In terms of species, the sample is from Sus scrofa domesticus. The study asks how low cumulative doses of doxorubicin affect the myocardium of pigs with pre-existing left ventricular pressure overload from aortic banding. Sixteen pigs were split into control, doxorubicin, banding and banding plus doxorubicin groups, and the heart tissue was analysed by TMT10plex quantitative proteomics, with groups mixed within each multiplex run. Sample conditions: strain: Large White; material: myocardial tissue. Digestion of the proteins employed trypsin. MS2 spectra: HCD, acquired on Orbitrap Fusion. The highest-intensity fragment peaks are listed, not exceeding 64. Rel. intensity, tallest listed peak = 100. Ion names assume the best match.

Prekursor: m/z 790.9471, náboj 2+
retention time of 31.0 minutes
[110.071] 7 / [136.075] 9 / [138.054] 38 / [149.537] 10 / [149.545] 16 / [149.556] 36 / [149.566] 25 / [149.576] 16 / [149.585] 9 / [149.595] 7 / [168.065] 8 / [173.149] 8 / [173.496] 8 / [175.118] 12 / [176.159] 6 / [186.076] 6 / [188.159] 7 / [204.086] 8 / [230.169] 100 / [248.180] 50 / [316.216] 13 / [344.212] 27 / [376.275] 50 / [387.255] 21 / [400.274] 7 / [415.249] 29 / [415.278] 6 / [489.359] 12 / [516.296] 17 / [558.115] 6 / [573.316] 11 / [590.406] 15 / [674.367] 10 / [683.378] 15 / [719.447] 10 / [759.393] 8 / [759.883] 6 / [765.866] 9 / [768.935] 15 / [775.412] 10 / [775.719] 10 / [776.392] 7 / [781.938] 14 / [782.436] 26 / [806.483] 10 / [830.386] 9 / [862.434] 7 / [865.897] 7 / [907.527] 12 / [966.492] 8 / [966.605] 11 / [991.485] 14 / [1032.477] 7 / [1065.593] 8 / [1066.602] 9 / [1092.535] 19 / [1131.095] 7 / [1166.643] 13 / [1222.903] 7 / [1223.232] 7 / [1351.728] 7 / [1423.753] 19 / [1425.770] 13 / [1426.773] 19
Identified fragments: 230.169 (whole tag); 316.216 (a1); 344.212 (b1); 376.275 (y1); 387.255 (a2); 415.249 (b2); 489.359 (y2); 516.296 (b3); 573.316 (b4); 590.406 (y3); 674.367 (b5); 719.447 (y4); 775.412 (b6); 781.938 (prec-H2O^2); 782.436 (prec-NH3^2); 806.483 (y5); 907.527 (y6); 991.485 (b8); 1065.593 (y8); 1066.602 (y8 isotope); 1092.535 (b9); 1166.643 (y9)
Top candidate: [+229.1629]-NATGTTSETIK[+229.1629] (99%)
Calculated mass: 1579.8823 Da
Bond coverage: 10 of 10
Order taken from the database: none